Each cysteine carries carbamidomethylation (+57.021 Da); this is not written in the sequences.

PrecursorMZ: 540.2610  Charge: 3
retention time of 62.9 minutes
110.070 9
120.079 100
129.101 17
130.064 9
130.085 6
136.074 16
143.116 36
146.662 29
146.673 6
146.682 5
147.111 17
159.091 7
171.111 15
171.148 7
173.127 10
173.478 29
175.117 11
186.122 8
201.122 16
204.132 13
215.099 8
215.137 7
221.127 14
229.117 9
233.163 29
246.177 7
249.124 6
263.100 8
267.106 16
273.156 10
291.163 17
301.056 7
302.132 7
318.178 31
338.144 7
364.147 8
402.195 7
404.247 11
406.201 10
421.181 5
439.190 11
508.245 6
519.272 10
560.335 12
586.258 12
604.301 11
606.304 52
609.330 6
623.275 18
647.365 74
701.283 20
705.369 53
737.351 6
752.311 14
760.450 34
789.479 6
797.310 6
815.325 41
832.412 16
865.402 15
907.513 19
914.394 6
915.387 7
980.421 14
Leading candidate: HEATFDNVVSDLSGK
Estimated confidence: 99%
Lower-ranked matches: nothing close
Monoisotopic mass: 1617.7635 Da; Precursor mass error: -1.4 ppm; Matched intensity: 48%; Bond coverage: 13 of 14
Peak labels:
imm(F)	120.079
y7	705.369
y6	606.304
b7	815.325
b6	701.283
y1	147.111
y1-H2O	129.101
y3	291.163
int LS	201.122
b2	267.106
y2	204.132
b5	586.258
y4	404.247
b4	439.190
int LS-CO	173.127
y3-H2O	273.156
y5	519.272
imm(H)	110.070
int DL	229.117
int FD	263.100
y2-H2O	186.122
int TFD	364.147
b3	338.144
int EAT	302.132
b8	914.394
b7-H2O	797.310
y1-NH3	130.085
b4-H2O	421.181
Apparently also in the isolation window: GLFLSSGAVVK/2 at m/z 539.32, with b2 171.111, b3 318.178, y6 560.335, y7 647.365, y8 760.450, y9 907.513

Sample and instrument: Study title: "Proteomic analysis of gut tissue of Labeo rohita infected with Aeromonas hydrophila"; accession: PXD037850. Organism(s): Labeo rohita. Conditions of this sample: material: intestine tissue; treatment: vehicle (PBS injection); time: 48 hours post infection. Enzyme: trypsin. Instrument used: Orbitrap Fusion. Fragmentation used: HCD.